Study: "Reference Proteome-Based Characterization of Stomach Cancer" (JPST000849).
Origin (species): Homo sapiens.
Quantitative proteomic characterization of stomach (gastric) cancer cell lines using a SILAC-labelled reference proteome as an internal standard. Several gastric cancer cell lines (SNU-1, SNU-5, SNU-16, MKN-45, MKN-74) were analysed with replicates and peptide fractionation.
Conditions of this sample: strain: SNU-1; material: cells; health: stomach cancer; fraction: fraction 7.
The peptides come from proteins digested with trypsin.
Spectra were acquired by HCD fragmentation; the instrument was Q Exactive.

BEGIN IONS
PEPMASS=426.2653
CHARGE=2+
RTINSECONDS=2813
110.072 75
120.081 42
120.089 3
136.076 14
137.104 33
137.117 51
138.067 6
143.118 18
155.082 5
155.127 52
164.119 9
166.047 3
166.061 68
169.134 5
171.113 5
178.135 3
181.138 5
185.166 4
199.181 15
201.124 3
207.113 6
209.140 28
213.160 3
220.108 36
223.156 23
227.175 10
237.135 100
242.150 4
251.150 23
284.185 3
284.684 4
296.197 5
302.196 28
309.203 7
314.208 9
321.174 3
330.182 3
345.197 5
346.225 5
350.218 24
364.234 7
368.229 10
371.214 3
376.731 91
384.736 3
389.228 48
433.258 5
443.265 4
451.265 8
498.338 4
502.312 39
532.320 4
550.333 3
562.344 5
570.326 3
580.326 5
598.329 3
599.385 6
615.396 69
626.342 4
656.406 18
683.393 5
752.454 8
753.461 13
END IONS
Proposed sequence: VHIISFK[Label:13C(6)15N(2)], almost certain
Modifications: a heavy SILAC label on K7; Formula: C35[13C]6H66N8[15N]2O9; Theoretical neutral mass: 850.5156 Da; Matched intensity: 69%; Bond coverage: 6 of 6; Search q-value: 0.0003; From protein: Glycine amidinotransferase, mitochondrial (GATM, P50440); Observed mass: 850.516 Da; Residues whose order the peaks leave open: none
Fragment annotation: 237.135 is b2 | 376.731 is y6(2+) | 110.072 is Imm-H | 615.396 is y5 | 155.127 is y1 | 137.117 is y1-18 | 389.228 is y3 | 120.081 is Imm-F | 502.312 is y4 | 209.140 is a2 | 302.196 is y2 | 350.218 is b3 | 223.156 is int HI-28 | 251.150 is int HI | 199.181 is int II-28 | 227.175 is int II | 314.208 is int IIS | 752.454 is y6 | 451.265 is int HIIS | 364.234 is int HII | 296.197 is int IIS-18 | 532.320 is b5-18 | 550.333 is b5 | 201.124 is int IS | 371.214 is y3-18 | 284.185 is y2-18